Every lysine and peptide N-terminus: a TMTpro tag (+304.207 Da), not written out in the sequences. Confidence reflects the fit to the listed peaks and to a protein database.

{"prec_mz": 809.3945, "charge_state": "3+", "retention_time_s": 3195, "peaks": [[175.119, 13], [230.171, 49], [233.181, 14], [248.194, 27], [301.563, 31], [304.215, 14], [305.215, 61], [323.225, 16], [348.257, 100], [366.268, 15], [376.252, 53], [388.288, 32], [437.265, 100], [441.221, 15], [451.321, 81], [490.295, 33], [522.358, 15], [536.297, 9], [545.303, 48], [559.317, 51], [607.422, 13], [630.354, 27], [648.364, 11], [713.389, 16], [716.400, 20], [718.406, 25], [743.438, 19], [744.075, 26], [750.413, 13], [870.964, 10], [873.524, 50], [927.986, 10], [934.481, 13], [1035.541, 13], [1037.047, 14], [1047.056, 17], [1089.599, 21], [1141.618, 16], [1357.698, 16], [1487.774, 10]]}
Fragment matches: 304.215 = y2++; 305.215 = intact tag; 348.257 = a1; 376.252 = b1; 437.265 = y4++; 451.321 = y1; 490.295 = b2; 536.297 = y6-H2O++; 545.303 = y6++; 559.317 = b3-H3PO4; 607.422 = y2; 630.354 = b4-H3PO4; 743.438 = b5-H3PO4; 873.524 = y4; 1089.599 = y6; 1487.774 = y10-H3PO4
Top candidate: ANS(ph)ALS(ph)LTDTDHERK
Confidence: 70%
Other contenders: ANS(ph)ALSLT(ph)DTDHERK, 25%
The peaks do not settle the modification site.
From protein: Teneurin-1 (Tenm1, Q9WTS4); Organism: Mus musculus; Precursor neutral mass: 2425.162 Da

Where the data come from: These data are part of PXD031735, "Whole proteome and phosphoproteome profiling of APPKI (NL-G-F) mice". Taxon: Mus musculus. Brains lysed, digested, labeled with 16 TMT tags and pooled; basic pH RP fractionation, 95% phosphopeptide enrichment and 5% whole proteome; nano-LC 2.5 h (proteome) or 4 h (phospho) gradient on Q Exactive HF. Digestion: trypsin. The mass spectrometer used was Q Exactive HF, with HCD as the fragmentation method.